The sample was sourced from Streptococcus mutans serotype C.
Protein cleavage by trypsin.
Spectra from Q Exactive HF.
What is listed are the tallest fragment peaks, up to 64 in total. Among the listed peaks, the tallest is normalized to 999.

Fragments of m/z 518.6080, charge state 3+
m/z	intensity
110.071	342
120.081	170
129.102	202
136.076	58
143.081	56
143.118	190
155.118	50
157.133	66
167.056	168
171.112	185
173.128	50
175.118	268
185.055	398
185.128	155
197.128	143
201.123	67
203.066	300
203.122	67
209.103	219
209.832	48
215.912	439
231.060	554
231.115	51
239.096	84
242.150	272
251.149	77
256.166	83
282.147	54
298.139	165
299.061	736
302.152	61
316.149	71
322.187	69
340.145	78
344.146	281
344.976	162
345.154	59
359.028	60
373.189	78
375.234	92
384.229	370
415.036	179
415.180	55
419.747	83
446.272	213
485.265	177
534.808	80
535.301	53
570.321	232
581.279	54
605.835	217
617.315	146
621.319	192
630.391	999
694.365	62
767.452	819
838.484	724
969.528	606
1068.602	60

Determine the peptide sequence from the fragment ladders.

Precursor at m/z 518.6080 and 3+, hence neutral mass 1552.802 Da.

y ladder, starting at 19.018 for water plus a proton, read from the C-terminus:
y1 175.118: +156.100 = R
y3 375.234: +200.116 = possibly L/I + S, or T + V
y4 446.272: +71.038 = A
y6 630.391: +184.119 = possibly A + L/I
y7 767.452: +137.061 = H
y8 838.484: +71.032 = A
y9 969.528: +131.044 = M
y10 1068.602: +99.074 = V
Subtract the last y ion from the whole peptide (MH+): 485.21 = an unresolved gap

Take a proton (1.007) as the start and read the b series from the N-terminus:
b2 231.060: +230.053 = a gap consistent with D + D
b3 344.146: +113.086 = L/I
b4 415.180: +71.034 = A

From b 415.180, y 1068.602 and the neutral mass: 71.03 = A

So far the sequence reads <gap 230.053>LAAVMAH<gap 184.119>A<gap 200.116>R, with masses in place of the unread parts. L stands for leucine or isoleucine, which have the same mass.

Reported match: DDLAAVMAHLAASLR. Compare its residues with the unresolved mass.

The gap of 230.053 is DD, calculated 230.054.
The gap of 184.119 is LA, calculated 184.121.
The gap of 200.116 is SL, calculated 200.116.
Calculated mass 1552.803 Da; observed 1552.802 Da.

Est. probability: 0.99
Explained peaks: 110.071 = immonium H, 143.081 = AA internal, 143.118 = AV-CO internal, 157.133 = LA-CO internal, 171.112 = AV internal, 173.128 = SL-CO internal, 175.118 = y1, 185.128 = LA internal, 201.123 = SL internal, 203.066 = a2, 203.122 = VM-CO internal, 209.103 = AH internal, 231.060 = b2, 231.115 = VM internal, 242.150 = AAV internal, 251.149 = HL internal, 256.166 = LAA internal, 302.152 = AVM internal, 316.149 = a3, 322.187 = AHL internal, 340.145 = MAH internal, 344.146 = b3, 373.189 = AAVM internal, 375.234 = y3, 384.229 = y7++, 415.180 = b4, 419.747 = y8++, 446.272 = y4, 485.265 = y9++, 570.321 = y11++, 605.835 = y12++, 630.391 = y6, 767.452 = y7, 838.484 = y8, 969.528 = y9, 1068.602 = y10